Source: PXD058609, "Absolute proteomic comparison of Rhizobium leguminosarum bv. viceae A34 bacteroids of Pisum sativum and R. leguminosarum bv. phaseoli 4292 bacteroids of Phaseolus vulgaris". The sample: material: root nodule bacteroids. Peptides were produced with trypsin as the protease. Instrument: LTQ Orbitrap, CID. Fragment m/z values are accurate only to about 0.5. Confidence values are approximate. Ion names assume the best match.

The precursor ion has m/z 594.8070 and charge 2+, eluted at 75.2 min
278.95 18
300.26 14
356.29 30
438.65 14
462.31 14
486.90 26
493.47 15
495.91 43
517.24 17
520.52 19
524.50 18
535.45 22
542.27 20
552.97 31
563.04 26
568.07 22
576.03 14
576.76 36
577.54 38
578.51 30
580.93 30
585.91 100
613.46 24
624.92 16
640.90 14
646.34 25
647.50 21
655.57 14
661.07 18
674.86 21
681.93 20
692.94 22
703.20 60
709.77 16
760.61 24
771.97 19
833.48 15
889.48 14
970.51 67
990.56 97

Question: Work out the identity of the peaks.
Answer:
356.29,y3 +HSL
542.27,y4 +W
613.46,y5 +A
760.61,y6 +F
889.48,y7 +E
990.56,y8 +T
495.91,y8++
300.26,b3 +VVT
833.48,b7
970.51,b8 +H
585.91,precursor-H2O++

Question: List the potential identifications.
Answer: VVTEFAWHSL
Estimated probability: 99%